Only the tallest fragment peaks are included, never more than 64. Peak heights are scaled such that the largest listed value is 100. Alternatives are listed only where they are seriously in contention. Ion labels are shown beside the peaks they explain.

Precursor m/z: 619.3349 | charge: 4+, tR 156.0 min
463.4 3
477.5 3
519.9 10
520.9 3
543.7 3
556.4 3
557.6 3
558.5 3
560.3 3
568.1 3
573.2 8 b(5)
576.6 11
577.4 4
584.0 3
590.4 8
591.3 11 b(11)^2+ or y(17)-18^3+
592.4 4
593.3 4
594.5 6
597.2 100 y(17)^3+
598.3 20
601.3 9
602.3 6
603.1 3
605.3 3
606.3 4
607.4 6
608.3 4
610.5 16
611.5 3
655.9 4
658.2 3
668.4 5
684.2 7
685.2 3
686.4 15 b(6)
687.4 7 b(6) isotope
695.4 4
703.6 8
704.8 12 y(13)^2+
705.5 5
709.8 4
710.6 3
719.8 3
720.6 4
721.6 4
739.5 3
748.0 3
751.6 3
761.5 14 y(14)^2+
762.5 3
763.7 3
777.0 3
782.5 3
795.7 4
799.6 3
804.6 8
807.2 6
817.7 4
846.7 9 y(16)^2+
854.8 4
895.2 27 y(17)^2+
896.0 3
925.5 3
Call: QIAEMLPGILNQLGAESFSSLKK
Estimated probability: 0.90
Modifications: none | Formula: C110H184N28O34S | Mass error: -5.9 ppm | Explained intensity: 43% | Bond coverage: 5 of 22 | Precursor neutral mass: 2473.310 Da | Residues whose order the peaks leave open: Q1-M5, G8-I9, N11-K23

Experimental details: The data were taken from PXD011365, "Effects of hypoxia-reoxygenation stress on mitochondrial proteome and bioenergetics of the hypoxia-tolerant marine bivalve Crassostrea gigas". organism=Magallana gigas. Sample conditions: material: gill mitochondria; extract: phosphoprotein-enriched mitochondrial proteins. Proteins were digested with trypsin. Fragment ions were generated by CID. Low-resolution MS/MS; allow 0.5 m/z on fragment masses.